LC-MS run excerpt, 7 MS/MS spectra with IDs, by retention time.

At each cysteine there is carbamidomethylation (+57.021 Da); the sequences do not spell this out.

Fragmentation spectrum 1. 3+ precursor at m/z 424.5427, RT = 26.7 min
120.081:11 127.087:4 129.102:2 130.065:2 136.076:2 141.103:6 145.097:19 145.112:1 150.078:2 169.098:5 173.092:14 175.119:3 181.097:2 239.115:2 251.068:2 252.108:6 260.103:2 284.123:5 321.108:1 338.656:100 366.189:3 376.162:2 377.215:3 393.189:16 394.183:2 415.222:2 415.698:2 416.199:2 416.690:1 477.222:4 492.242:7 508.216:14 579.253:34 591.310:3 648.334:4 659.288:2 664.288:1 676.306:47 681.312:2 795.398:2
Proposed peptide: HNPQFGVDTTR (90%)
Protein: DNA, SC012 (AO090012000046, Q2UDS8)
Peak identities: y1 = 175.119 | y3 = 377.215 | y4 = 492.242 | y5 = 591.310 | y6 = 648.334 | y7 = 795.398 | b2 = 252.108 | b4 = 477.222 | b4^2 = 239.115 | b6 = 681.312 | b6-17 = 664.288 | immonium F = 120.081

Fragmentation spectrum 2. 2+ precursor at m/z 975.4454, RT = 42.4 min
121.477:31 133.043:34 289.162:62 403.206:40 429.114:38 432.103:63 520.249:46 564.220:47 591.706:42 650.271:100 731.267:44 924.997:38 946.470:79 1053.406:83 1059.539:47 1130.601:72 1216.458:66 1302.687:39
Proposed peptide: GDGSTDDTAAINQAISSGNR (90%)
Protein: DNA, SC011 (AO090011000362, Q2U0N8)
Peak identities: y2 = 289.162 | y5 = 520.249 | y9 = 946.470 | y10 = 1059.539 | y11 = 1130.601 | y13 = 1302.687

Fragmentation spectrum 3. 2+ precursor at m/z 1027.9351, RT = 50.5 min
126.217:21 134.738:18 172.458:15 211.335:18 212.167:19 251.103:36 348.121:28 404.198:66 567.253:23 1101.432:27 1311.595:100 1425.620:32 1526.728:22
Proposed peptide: DYSYTNPLSTSGSDYPCK (90%)
Protein: DNA, SC023 (AO090023000525, Q2UHA2)
Peak identities: y3 = 404.198 | y4 = 567.253 | y10 = 1101.432 | y12 = 1311.595 | y13 = 1425.620 | b3-18 = 348.121 | a2 = 251.103

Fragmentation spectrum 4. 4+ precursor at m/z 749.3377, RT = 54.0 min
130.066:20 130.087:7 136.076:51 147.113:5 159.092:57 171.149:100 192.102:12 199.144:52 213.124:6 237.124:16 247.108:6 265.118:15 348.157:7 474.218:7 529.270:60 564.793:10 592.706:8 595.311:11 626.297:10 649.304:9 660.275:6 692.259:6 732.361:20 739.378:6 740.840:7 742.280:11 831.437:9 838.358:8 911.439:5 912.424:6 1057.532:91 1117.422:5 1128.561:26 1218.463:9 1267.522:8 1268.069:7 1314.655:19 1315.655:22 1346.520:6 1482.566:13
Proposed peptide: VVYTTTEESHCCNVWAPEVHYLGDK (90%)
Protein: DNA, SC111 (AO090701000838, Q2U7H4)
Peak identities: y1 = 147.113 | y5 = 595.311 | y6 = 732.361 | y7 = 831.437 | y9 = 1057.532 | y9^2 = 529.270 | y10 = 1128.561 | y10^2 = 564.793 | y11 = 1314.655 | b2 = 199.144 | y1-17 = 130.087 | y11-17^2 = 649.304 | a2 = 171.149 | int. YT-28 = 237.124 | int. YT-18 = 247.108 | int. YT = 265.118 | int. PEVHY = 626.297 | int. PEVHYL = 739.378 | immonium Y = 136.076 | immonium W = 159.092 | y11 iso1 = 1315.655

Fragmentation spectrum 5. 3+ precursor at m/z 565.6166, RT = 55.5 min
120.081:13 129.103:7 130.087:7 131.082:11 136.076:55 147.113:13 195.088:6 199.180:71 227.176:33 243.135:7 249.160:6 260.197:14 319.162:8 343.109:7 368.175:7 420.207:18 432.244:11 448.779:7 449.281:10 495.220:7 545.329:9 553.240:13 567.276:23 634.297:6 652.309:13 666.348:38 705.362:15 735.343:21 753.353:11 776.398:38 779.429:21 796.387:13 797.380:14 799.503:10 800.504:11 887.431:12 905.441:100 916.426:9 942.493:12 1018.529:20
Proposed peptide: GHTAADVTYIVFTGDK (99%)
Protein: Endo-chitosanase C (csnC, Q2U5P1)
Peak identities: y1 = 147.113 | y3 = 319.162 | y4 = 420.207 | y5 = 567.276 | y6 = 666.348 | y7 = 779.429 | y8 = 942.493 | b2 = 195.088 | b6 = 553.240 | b7 = 652.309 | b8 = 753.353 | b9 = 916.426 | y1-18 = 129.103 | y1-17 = 130.087 | b7-18 = 634.297 | b8-18 = 735.343 | b8-18^2 = 368.175 | immonium F = 120.081 | immonium Y = 136.076
Probable co-eluting peptide: LLEACLGDLK, charge 2, m/z 566.31; its peaks: b2 = 227.176 | y2 = 260.197 | y4 = 432.244 | y5 = 545.329 | y6 = 705.362 | y7 = 776.398 | y8 = 905.441 | y9 = 1018.529

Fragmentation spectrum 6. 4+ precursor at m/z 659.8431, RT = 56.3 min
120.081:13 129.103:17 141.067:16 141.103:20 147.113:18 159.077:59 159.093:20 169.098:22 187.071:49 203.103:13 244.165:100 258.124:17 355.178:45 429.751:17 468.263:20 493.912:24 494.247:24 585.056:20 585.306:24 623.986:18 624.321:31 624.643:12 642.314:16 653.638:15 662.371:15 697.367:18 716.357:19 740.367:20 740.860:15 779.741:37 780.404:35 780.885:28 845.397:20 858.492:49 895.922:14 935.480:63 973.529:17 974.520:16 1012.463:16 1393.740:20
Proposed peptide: ADLPAWLPNHQPSHVDPVVESTVK (90%)
Protein: DNA, SC003 (AO090003000393, Q2ULI9)
Peak identities: y1 = 147.113 | y6 = 662.371 | y8 = 858.492 | y8^2 = 429.751 | y9 = 973.529 | y13 = 1393.740 | y13^2 = 697.367 | y17^2 = 935.480 | y17^3 = 623.986 | y21^3 = 779.741 | y21^4 = 585.056 | b2 = 187.071 | y1-18 = 129.103 | a2 = 159.077 | int. PAW = 355.178 | int. LPAW = 468.263 | immonium W = 159.093 | y21^4 iso1 = 585.306 | y17^3 iso1 = 624.321

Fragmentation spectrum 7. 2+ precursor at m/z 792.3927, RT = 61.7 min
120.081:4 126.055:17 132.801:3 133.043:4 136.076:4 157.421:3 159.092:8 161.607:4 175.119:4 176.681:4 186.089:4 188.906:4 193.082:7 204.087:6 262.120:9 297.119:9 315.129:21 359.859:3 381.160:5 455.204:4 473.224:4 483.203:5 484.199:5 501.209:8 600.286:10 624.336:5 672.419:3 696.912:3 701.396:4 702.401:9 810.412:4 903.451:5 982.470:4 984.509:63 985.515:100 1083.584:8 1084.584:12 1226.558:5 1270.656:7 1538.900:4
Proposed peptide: EGQWVPADINLGER (90%)
Protein: DNA, SC026 (AO090026000055, Q2UFW2)
Peak identities: y1 = 175.119 | y6 = 701.396 | y9 = 984.509 | y10 = 1083.584 | b3 = 315.129 | b4 = 501.209 | b5 = 600.286 | b3-18 = 297.119 | b4-18 = 483.203 | int. PADINL = 624.336 | immonium W = 159.092

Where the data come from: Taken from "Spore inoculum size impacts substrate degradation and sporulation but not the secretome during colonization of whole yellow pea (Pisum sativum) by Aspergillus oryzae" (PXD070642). Species in the dataset: Lathyrus oleraceus and Aspergillus oryzae RIB40. Conditions of this sample: material: aqueous extract of colonized pea; time: 7 days; medium: whole yellow pea (solid-state fermentation). Proteins were cut into peptides with trypsin. The spectra were recorded on Orbitrap Exploris 480.